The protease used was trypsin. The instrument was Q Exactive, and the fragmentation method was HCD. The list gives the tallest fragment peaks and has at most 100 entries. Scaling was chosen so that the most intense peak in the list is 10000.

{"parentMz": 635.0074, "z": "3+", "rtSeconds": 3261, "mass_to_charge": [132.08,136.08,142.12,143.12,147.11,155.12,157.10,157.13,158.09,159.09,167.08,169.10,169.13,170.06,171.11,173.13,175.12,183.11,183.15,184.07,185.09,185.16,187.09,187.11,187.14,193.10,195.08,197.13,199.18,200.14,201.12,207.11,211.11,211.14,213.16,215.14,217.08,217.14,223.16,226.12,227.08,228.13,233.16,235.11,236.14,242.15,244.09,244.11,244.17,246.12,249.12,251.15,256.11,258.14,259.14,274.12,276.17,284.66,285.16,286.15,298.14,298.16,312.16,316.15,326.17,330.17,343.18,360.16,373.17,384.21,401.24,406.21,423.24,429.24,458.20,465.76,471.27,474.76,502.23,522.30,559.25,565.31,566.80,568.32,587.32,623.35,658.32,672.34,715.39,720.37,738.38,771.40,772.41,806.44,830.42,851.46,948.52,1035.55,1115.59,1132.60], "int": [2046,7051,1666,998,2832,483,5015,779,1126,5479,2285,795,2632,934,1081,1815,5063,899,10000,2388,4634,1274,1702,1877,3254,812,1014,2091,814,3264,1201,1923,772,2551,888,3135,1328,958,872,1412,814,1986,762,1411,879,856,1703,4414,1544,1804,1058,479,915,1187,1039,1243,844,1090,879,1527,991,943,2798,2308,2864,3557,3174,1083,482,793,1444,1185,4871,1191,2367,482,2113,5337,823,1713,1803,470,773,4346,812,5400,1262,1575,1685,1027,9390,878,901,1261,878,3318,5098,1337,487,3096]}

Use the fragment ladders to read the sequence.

With m/z 635.0074 and charge 3+, the precursor has a neutral mass of 1902.000 Da.

y series from the C-terminal end, starting value H2O + H+ (19.018):
y1 175.12: +156.10 = R
y2 276.17: +101.05 = T
y3 423.24: +147.07 = F
y4 522.30: +99.06 = V
y5 623.35: +101.05 = T
y6 738.38: +115.03 = D
y7 851.46: +113.08 = L/I
y8 948.52: +97.06 = P
y9 1035.55: +87.03 = S
y10 1132.60: +97.05 = P
From the last y ion to the whole peptide (MH+): 770.41 = residues not identified by this step

b series (read from the N-terminus; start 1.007, a proton):
b2 215.14: +214.13 = possibly L/I + T (order not shown)
b3 330.17: +115.03 = D
b4 429.24: +99.07 = V
b6 672.34: +243.10 = possibly D + Q, or E + N, or G + W (order not shown)
b7 771.40: +99.06 = V

These steps get as far as [214.13 Da]DV[243.10 Da]VPSPLDTVFTR, leaving the gaps open. Mass does not tell L from I, so L stands for either.

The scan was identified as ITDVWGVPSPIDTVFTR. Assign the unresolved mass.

214.13 Da is IT, whose residues add up to 214.132.
243.10 Da is WG, whose residues add up to 243.101.
Calculated mass 1901.989 Da; observed 1902.000 Da.

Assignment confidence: 99%
Peak assignments: 158.09: y1-NH3+; 159.09: imm. W; 175.12: y1+; 187.14: a2+; 197.13: b2-H2O+; 215.14: b2+; 259.14: y2-NH3+; 276.17: y2+; 298.14: int. TDV-H2O; 312.16: b3-H2O+; 316.15: int. TDV; 326.17: int. PID; 330.17: b3+; 343.18: int. VWG; 401.24: a4+; 406.21: y3-NH3+; 423.24: y3+; 429.24: b4+; 458.20: int. DVWG; 465.76: y8-H2O++; 474.76: y8++; 502.23: int. TDVW; 522.30: y4+; 566.80: y10++; 623.35: y5+; 672.34: b6+; 720.37: y6-H2O+; 738.38: y6+; 771.40: b7+; 851.46: y7+; 948.52: y8+; 1035.55: y9+; 1132.60: y10+